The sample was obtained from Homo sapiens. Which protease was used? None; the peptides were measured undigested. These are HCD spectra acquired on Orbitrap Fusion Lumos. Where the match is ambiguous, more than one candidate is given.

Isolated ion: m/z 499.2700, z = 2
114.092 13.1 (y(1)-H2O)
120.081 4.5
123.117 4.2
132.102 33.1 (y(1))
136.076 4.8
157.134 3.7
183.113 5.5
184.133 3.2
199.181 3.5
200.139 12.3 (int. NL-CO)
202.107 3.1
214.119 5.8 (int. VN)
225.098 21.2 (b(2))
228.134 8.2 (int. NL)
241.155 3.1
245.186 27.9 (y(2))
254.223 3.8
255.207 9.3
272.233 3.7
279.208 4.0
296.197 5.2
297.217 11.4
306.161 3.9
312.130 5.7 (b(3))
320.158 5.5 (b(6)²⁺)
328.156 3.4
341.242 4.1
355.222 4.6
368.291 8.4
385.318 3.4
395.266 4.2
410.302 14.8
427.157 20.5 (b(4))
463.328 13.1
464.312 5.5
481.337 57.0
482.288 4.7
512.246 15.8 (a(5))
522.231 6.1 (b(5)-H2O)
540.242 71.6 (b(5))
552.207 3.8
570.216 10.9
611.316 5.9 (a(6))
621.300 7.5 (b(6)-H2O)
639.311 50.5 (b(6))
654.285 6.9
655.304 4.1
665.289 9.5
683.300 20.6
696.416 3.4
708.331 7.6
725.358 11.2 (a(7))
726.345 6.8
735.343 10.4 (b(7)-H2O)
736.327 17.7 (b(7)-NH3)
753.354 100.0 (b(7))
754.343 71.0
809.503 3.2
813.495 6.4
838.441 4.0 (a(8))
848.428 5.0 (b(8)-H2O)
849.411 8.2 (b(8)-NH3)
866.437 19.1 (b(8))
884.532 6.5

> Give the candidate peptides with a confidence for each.
SHSDIVNLI, probability 0.99

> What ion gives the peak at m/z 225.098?
The peak at m/z 225.098 is b(2): the first 2 residues (SH), charge 1+.

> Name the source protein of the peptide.
Membrane-associated guanylate kinase, WW and PDZ domain-containing protein 1 (MAGI1, Q96QZ7), residues 1071 to 1079.